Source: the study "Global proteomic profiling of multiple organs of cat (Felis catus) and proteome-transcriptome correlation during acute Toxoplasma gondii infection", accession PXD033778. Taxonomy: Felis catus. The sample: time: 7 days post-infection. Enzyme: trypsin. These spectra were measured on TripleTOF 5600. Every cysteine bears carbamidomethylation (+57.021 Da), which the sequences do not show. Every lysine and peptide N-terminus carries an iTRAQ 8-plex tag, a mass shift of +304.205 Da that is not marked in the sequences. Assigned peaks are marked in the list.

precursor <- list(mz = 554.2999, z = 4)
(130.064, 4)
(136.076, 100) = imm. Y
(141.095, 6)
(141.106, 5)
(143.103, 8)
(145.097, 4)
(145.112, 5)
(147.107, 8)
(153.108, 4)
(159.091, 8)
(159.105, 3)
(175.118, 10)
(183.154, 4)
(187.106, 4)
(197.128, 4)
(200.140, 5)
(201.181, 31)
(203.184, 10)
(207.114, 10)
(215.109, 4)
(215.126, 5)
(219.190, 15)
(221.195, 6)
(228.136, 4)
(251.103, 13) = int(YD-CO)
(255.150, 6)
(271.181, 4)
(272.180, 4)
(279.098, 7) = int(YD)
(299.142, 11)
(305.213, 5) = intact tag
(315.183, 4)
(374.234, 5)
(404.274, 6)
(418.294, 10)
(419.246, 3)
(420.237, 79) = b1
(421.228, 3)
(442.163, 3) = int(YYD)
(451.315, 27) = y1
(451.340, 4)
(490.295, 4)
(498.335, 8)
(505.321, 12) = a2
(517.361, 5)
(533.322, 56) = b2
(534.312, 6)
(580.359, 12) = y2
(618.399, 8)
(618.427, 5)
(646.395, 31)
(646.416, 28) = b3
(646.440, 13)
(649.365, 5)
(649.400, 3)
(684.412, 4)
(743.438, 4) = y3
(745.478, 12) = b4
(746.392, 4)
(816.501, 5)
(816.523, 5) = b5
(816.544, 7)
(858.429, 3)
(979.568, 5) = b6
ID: DLLVAYYDVDYEK
Assignment confidence: 99%
Mods: only the fixed ones; Molecular formula: C89[13C]14H156N20[15N]2O31; Theoretical neutral mass: 2213.1717 Da; Share of listed intensity explained: 52%; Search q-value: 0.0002; Protein's organism: Felis catus; Residues the ladder does not order: Y7-D10